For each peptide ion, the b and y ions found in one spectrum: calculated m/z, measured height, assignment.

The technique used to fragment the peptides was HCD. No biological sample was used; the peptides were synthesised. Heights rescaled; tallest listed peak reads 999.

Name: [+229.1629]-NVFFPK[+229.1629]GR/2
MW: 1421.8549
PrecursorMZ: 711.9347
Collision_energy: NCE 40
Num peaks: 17
175.1190 270 y1
232.1404 100 y2
343.7292 20 y4(2+)
344.2131 999 b1
417.2634 40 y5(2+)
443.2816 599 b2
490.7976 20 y6(2+)
540.3318 20 y7(2+)
589.3983 30 y3
590.3500 619 b3
596.3682 30 b6(2+)
624.8789 40 b7(2+)
686.4510 360 y4
737.4184 390 b4
833.5195 240 y5
980.5879 350 y6
1079.6564 180 y7

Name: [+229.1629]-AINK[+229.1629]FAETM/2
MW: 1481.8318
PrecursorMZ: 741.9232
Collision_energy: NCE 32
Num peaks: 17
150.0583 20 y1
251.1060 40 y2
301.2073 300 b1
414.2914 170 b2
443.2997 210 b4(2+)
516.8339 330 b5(2+)
528.3343 80 b3
552.3525 420 b6(2+)
616.8738 999 b7(2+)
667.3976 430 b8(2+)
885.5922 50 b4
955.5120 110 y6
1032.6606 30 b5
1069.5549 190 y7
1103.6978 40 b6
1182.6390 190 y8
1232.7404 40 b7

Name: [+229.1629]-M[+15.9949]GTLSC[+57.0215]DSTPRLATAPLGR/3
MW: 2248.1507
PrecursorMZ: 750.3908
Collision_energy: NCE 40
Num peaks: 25
175.1190 609 y1
232.1404 100 y2
345.2245 20 y3
377.2056 40 b1
442.2773 250 y4
477.7958 20 y9(2+)
513.3143 140 y5
526.3222 230 y10(2+)
535.2748 70 b3
576.8460 80 y11(2+)
614.3621 220 y6
620.3621 999 y12(2+)
648.3588 70 b4
677.8755 60 y13(2+)
685.3992 320 y7
735.3909 60 b5
757.8908 80 y14(2+)
798.4832 360 y8
801.4069 80 y15(2+)
857.9489 240 y16(2+)
904.4476 50 b15(2+)
908.4727 70 y17(2+)
936.9835 330 y18(2+)
1010.4484 50 b7
1239.7168 20 y12